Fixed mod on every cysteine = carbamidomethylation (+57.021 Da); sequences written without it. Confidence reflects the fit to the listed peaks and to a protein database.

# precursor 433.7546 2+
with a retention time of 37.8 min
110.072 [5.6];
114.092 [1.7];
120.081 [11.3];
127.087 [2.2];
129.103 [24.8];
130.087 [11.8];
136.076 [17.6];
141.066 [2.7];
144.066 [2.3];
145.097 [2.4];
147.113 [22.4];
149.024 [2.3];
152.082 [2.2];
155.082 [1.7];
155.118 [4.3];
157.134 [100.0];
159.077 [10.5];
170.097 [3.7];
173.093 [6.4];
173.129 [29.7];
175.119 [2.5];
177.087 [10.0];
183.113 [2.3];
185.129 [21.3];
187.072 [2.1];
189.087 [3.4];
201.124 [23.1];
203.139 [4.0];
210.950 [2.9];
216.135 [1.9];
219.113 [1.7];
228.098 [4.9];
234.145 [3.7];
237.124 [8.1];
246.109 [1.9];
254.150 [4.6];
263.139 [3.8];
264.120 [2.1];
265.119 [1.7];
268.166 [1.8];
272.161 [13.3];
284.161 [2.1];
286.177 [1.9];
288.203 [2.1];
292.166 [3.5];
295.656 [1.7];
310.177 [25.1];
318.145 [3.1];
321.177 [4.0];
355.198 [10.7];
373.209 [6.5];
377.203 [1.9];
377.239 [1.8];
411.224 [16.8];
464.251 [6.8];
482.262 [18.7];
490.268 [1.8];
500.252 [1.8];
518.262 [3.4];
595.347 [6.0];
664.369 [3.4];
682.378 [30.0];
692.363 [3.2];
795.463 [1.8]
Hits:
  ALSIATYK (99%)
Chemical formula: C40H67N9O12
Calculated monoisotopic mass: 865.4909 Da
Error: +4.3 ppm
Explained intensity: 76%
From protein: SMB domain-containing protein (F6VTD3)
Cleavage: one end was not made by the enzyme
Ions assigned:
157.134,a2
682.378,y6
173.129,int. LS-CO
310.177,y2
129.103,y1-H2O
201.124,int. LS
147.113,y1
185.129,b2
482.262,y4
136.076,immonium Y
411.224,y3
272.161,b3
130.087,y1-NH3
237.124,int. TY-CO
464.251,y4-H2O
373.209,int. SIAT
173.093,int. AT
595.347,y5
254.150,b3-H2O
292.166,y2-H2O
664.369,y6-H2O
145.097,int. AT-CO
183.113,int. LS-H2O
286.177,int. IAT
268.166,int. IAT-H2O
795.463,y7
265.119,int. TY
155.082,int. AT-H2O

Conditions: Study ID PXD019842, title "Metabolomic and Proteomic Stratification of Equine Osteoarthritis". The sample was prepared from Equus caballus. Digestion protease: trypsin. Instrument = Q Exactive.